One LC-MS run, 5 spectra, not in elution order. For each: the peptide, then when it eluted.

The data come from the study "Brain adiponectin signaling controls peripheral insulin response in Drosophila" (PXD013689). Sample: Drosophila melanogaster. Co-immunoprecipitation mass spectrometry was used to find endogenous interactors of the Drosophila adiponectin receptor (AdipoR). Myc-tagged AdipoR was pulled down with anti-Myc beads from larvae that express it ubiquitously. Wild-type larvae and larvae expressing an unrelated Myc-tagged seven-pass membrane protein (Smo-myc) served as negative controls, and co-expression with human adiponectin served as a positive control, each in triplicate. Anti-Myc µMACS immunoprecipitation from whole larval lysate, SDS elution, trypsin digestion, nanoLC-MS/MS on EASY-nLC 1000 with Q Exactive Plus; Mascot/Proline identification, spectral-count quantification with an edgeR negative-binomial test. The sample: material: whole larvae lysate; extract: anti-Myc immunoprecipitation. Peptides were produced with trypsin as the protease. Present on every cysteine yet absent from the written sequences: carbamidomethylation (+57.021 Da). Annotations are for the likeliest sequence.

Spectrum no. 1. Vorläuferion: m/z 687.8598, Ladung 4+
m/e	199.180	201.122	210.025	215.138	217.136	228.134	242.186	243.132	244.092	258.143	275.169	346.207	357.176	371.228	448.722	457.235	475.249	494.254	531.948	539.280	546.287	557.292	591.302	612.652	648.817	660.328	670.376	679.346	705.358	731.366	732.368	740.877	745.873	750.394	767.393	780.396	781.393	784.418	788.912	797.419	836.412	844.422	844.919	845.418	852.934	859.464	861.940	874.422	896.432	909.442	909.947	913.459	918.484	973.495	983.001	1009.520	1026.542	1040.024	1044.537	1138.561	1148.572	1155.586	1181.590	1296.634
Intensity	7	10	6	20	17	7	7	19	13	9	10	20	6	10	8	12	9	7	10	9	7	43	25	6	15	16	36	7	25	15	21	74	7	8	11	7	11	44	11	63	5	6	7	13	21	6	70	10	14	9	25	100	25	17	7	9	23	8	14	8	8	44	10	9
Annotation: 215.138 [internal LE-CO]; 228.134 [internal IN]; 242.186 [b2]; 243.132 [internal LE]; 244.092 [internal NE]; 258.143 [y2-NH3]; 275.169 [y2]; 346.207 [y3]; 357.176 [internal INE]; 371.228 [b3]; 448.722 [b8-NH3++]; 457.235 [b8++]; 475.249 [y4]; 494.254 [y14+++]; 531.948 [y15+++]; 539.280 [b5-H2O]; 546.287 [y5]; 557.292 [b5]; 591.302 [y11++]; 612.652 [y17+++]; 648.817 [y12++]; 660.328 [y6]; 670.376 [b6]; 705.358 [y13++]; 731.366 [y7]; 732.368 [y14-NH3++]; 740.877 [y14++]; 767.393 [b7-NH3]; 784.418 [b7]; 788.912 [y15-NH3++]; 797.419 [y15++]; 836.412 [y23+++]; 844.422 [b15-NH3++]; 844.919 [b15-NH3++ iso1]; 845.418 [b15-NH3++ iso2]; 852.934 [b15++]; 859.464 [y8]; 861.940 [y16++]; 896.432 [b8-NH3]; 913.459 [b8]; 918.484 [y17++]; 973.495 [y9]; 983.001 [y18++]; 1009.520 [b18++]; 1026.542 [b9]; 1040.024 [y19++]; 1044.537 [y10]; 1138.561 [b10-NH3]; 1155.586 [b10]; 1181.590 [y11]; 1296.634 [y12]
Proposed sequence: KLEADINELEIALDHANKANAEAQK
Probability correct: 99%
Not ruled out: none in contention
Recorded at 140.6 min

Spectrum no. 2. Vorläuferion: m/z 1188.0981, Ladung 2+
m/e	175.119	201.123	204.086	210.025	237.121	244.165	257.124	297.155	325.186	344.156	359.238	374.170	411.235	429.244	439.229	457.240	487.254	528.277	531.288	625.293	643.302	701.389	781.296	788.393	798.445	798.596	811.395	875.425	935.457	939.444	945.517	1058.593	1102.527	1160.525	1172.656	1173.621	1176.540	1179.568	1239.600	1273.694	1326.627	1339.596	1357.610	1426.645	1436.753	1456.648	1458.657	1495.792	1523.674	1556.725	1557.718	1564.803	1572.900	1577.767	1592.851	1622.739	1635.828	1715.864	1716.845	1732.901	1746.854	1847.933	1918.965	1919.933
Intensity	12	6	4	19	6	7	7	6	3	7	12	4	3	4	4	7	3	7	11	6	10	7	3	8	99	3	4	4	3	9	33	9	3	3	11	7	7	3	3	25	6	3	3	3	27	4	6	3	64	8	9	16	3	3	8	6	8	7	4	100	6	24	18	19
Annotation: 175.119 [y1]; 201.123 [internal SL]; 257.124 [b3]; 297.155 [internal PAQ]; 325.186 [internal PGLG]; 344.156 [b4]; 359.238 [y3]; 429.244 [a5]; 439.229 [b5-H2O]; 457.240 [b5]; 528.277 [b6]; 531.288 [y5]; 625.293 [b7-H2O]; 643.302 [b7]; 701.389 [y7]; 798.445 [y8]; 811.395 [b9]; 939.444 [b10]; 945.517 [y9]; 1058.593 [y10]; 1102.527 [b11]; 1172.656 [y11]; 1273.694 [y12]; 1436.753 [y13]; 1564.803 [y14]; 1577.767 [b15]; 1635.828 [y15]; 1715.864 [y16-NH3]; 1732.901 [y16]; 1847.933 [y17]; 1918.965 [y18]
Proposed sequence: AGQSLADPAQYTNLFPGLGDALR
Probability correct: 99%
Not ruled out: none in contention
Recorded at 137.6 min

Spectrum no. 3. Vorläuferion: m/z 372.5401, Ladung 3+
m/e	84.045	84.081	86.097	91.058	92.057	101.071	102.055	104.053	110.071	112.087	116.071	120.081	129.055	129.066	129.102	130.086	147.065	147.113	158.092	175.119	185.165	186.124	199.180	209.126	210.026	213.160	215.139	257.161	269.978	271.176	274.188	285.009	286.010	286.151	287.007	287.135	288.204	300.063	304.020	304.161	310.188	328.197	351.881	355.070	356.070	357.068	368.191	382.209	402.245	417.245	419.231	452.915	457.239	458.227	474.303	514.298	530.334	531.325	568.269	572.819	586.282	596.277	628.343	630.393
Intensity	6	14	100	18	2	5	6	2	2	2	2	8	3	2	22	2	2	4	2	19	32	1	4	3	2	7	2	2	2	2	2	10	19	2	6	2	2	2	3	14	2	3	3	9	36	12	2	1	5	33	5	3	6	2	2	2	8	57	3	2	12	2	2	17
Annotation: 84.045 [imm. E-H2O]; 84.081 [imm. K-NH3]; 86.097 [imm. L/I]; 101.071 [a2]; 102.055 [imm. E]; 112.087 [imm. R-NH3]; 120.081 [b3-H2O++]; 129.066 [b2]; 158.092 [y1-NH3]; 175.119 [y1]; 209.126 [y3++]; 257.161 [b3]; 271.176 [internal AKA]; 286.151 [y2-H2O]; 287.135 [y2-NH3]; 304.161 [y2]; 310.188 [b4-H2O]; 328.197 [b4]; 417.245 [y3]; 457.239 [b5]; 458.227 [internal KAEE]; 530.334 [y4]; 568.269 [b6-H2O]; 586.282 [b6]
Proposed sequence: GAKAEEILER
Probability correct: 99%
Not ruled out: none in contention
Recorded at 57.0 min

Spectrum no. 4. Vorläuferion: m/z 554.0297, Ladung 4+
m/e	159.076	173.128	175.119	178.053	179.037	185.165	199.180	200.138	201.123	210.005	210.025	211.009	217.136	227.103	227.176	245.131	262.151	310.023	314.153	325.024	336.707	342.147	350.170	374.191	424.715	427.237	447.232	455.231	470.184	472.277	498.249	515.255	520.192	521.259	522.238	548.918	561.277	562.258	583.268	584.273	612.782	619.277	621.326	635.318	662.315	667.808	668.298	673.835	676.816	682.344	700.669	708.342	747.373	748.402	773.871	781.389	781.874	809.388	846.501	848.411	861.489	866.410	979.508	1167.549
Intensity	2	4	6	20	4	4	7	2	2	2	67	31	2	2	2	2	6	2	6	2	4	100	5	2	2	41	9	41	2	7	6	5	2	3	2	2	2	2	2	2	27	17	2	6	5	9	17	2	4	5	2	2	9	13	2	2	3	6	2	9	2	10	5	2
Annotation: 175.119 [y1]; 199.180 [a2]; 227.176 [b2]; 374.191 [y8++]; 424.715 [y9++]; 447.232 [y5]; 498.249 [y10++]; 522.238 [internal KDFM]; 562.258 [y6]; 584.273 [y12++]; 612.782 [y13++]; 619.277 [y7]; 667.808 [y14-H2O++]; 668.298 [y14-NH3++]; 676.816 [y14++]; 700.669 [y20+++]; 747.373 [y8]; 748.402 [b6]; 848.411 [y9]; 861.489 [b7]; 1167.549 [y12]
Proposed sequence: IIKDFMIQGGDFTKGDGTGGR
Probability correct: 99%
Not ruled out: none in contention
Recorded at 111.4 min

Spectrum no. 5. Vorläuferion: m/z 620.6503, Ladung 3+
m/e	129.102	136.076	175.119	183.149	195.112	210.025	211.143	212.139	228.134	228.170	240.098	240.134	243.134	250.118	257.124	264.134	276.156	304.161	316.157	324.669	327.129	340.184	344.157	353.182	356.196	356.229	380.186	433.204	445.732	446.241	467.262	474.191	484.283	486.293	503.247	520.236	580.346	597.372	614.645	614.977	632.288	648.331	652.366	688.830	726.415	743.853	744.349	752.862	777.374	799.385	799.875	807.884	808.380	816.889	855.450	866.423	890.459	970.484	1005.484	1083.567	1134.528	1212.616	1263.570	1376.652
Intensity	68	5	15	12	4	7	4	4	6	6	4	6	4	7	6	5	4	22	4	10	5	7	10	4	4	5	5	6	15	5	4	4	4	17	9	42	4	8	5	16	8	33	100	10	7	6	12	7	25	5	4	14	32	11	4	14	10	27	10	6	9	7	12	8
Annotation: 175.119 [y1]; 211.143 [b2-NH3]; 228.134 [internal VQ]; 228.170 [b2]; 243.134 [internal IE]; 257.124 [internal QQ]; 304.161 [y2]; 316.157 [y5-NH3++]; 324.669 [y5++]; 356.229 [b3]; 380.186 [y6-H2O++]; 433.204 [y3]; 445.732 [y7++]; 467.262 [b4-NH3]; 484.283 [b4]; 503.247 [y8++]; 520.236 [y4]; 580.346 [b5-NH3]; 597.372 [b5]; 614.645 [precursor-H2O+++]; 614.977 [precursor-NH3+++]; 632.288 [y10++]; 648.331 [y5]; 688.830 [y11++]; 726.415 [b6]; 743.853 [y12-H2O++]; 744.349 [y12-NH3++]; 752.862 [y12++]; 777.374 [y6]; 807.884 [y13-H2O++]; 808.380 [y13-NH3++]; 816.889 [y13++]; 855.450 [b7]; 866.423 [y14++]; 890.459 [y7]; 970.484 [b8]; 1005.484 [y8]; 1083.567 [b9]; 1134.528 [y9]; 1212.616 [b10]; 1263.570 [y10]; 1376.652 [y11]
Proposed sequence: KVQQIEEDLEKSEER
Probability correct: 99%
Not ruled out: none in contention
Recorded at 92.8 min